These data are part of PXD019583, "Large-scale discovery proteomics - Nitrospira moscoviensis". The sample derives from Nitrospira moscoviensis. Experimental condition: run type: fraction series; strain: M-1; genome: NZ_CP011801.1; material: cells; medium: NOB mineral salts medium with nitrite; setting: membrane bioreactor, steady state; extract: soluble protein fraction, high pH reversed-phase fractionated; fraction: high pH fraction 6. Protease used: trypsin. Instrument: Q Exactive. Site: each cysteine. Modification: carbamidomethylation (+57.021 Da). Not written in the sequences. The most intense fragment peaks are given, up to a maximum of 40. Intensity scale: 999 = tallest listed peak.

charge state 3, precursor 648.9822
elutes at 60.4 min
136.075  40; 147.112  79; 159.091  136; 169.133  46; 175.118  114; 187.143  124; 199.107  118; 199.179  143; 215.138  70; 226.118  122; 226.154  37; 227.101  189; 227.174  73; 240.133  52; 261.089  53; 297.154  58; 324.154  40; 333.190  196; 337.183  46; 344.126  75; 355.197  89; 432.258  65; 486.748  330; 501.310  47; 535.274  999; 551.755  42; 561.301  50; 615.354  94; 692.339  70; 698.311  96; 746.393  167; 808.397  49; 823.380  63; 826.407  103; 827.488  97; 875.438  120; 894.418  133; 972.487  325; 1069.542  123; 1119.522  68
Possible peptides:
1. KPEKPMDPQAMMEVWK - firm
Mods: none | Monoisotopic mass: 1943.9307 Da | Precursor error: -3.1 ppm | Cleavages seen: 10 of 15 | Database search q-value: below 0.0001 | Organism: Nitrospira moscoviensis | Measured neutral mass: 1943.925 Da | Residues whose order the peaks leave open: K1-P2, K4-D7, P8-Q9
Annotation:
ion	m/z
y2	333.190
immonium W	159.091
y7	894.418
b7	826.407
internal-PEKPMD	698.311
b3	355.197
y1	147.112
internal-PMD	344.126
y5	692.339
y9	1119.522
y3	432.258
y6	823.380
internal-PQA	297.154
y4	561.301
b7-18	808.397
b3-18	337.183
y9-17^2	551.755
b2	226.154